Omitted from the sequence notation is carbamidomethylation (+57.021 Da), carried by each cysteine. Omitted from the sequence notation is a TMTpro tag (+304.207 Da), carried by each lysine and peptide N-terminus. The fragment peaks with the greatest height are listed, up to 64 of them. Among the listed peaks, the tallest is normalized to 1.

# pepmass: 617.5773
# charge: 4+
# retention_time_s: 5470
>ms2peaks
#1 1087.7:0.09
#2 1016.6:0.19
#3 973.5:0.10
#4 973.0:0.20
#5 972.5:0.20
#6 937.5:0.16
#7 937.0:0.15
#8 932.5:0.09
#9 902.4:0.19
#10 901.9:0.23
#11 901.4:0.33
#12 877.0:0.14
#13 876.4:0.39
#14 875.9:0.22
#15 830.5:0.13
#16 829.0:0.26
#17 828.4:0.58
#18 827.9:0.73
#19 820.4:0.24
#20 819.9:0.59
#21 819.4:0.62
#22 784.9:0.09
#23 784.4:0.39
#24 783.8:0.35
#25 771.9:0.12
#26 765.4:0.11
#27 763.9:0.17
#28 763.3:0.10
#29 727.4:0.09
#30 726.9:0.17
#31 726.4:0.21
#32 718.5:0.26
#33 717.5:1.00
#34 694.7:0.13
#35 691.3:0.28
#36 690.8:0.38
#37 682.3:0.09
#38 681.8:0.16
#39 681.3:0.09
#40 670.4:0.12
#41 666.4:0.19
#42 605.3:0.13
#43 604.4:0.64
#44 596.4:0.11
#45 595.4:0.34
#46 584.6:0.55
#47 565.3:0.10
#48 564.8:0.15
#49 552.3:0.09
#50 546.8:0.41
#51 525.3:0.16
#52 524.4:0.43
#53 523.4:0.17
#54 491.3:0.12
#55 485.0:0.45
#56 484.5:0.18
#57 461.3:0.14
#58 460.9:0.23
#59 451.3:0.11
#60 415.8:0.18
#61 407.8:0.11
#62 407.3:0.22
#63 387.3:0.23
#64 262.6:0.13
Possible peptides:
1) EGLLLADAHDGEEFAAHVLR 99%
Formula: C103[13C]7H172N28[15N]2O34
Theoretical neutral mass: 2466.2828 Da
Intensity explained: 56%
Bonds covered: 14 of 19
Protein match: Trehalose synthase (KY5_0700, A0A291Q2I5)
Protein's organism: Streptomyces formicae
Order not shown by the fragments: E1-G2, H9-D10, G11-E12, V18-R20
Peak assignments:
| m/z | ion |
|---|---|
| 387.3 | y3 |
| 524.4 | y4 |
| 595.4 | y5 |
| 666.4 | y6 |
| 564.8 | y10²⁺ |
| 690.8 | y12²⁺ |
| 726.4 | y13²⁺ |
| 784.4 | y14²⁺ |
| 819.4 | y15²⁺ |
| 546.8 | y15³⁺ |
| 876.4 | y16²⁺ |
| 584.6 | y16³⁺ |
| 932.5 | y17²⁺ |
| 491.3 | b2 |
| 604.4 | b3 |
| 717.5 | b4 |
| 830.5 | b5 |
| 1016.6 | b7 |
| 1087.7 | b8 |
| 670.4 | b10²⁺ |
| 763.3 | b12²⁺ |
| 827.9 | b13²⁺ |
| 901.4 | b14²⁺ |
| 937.0 | b15²⁺ |
| 972.5 | b16²⁺ |
| 525.3 | y4+i |
| 596.4 | y5+i |
| 605.3 | b3+i |
| 718.5 | b4+i |

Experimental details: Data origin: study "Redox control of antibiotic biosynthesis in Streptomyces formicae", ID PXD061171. Organism(s): Streptomyces formicae. Conditions of this sample: material: whole-cell biomass; medium: SFM agar; time: 5 days growth. Digestion of the proteins employed trypsin. Fragmentation: CID; instrument: Orbitrap Eclipse. Low-resolution MS/MS; allow 0.5 m/z on fragment masses.